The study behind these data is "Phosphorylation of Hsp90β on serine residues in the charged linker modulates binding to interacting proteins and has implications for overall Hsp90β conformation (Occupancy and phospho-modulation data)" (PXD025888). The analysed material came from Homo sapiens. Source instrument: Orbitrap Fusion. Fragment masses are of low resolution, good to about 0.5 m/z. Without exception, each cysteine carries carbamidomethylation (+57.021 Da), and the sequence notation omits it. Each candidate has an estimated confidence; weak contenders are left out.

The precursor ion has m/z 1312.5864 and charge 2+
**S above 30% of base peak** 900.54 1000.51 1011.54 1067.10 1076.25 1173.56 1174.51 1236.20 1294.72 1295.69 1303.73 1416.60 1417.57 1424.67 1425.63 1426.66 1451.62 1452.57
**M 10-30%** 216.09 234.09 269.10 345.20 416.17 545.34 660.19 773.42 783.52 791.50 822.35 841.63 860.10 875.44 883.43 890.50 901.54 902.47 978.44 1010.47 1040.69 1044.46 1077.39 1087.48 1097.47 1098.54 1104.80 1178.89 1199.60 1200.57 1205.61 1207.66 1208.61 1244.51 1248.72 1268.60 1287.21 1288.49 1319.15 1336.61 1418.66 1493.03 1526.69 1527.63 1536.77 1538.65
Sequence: SQEEPK(+8.01)DTFEHDPSESIDEFNK(+8.01)
Conf.: 0.99
Modifications: a heavy SILAC label on K6 and a heavy SILAC label on K22
Chemical formula: C99[13C]12H162N24[15N]4O45
Theoretical neutral mass: 2623.1533 Da
Matched intensity: 41%
Protein: Bcl-2-associated transcription factor 1 (BCLAF1, Q9NYF8)
Location: 183-204
Species: Homo sapiens
Observed mass: 2623.158 Da
Order taken from the database: S1-Q2, P5-D7, T8-E10, P13-S16, N21-K22
Peak identities: 216.09 b2, 269.10 y2, 345.20 b3, 416.17 y3, 545.34 y4, 660.19 y5, 773.42 y6, 822.35 b7, 1040.69 b18++, 1076.25 y18++, 1173.56 y10, 1174.51 y10 13C, 1199.60 b10, 1200.57 b10 13C, 1288.49 y11, 1303.73 precursor-H2O++, 1336.61 b11, 1425.63 y12, 1426.66 y12 13C, 1451.62 b12, 1452.57 b12 13C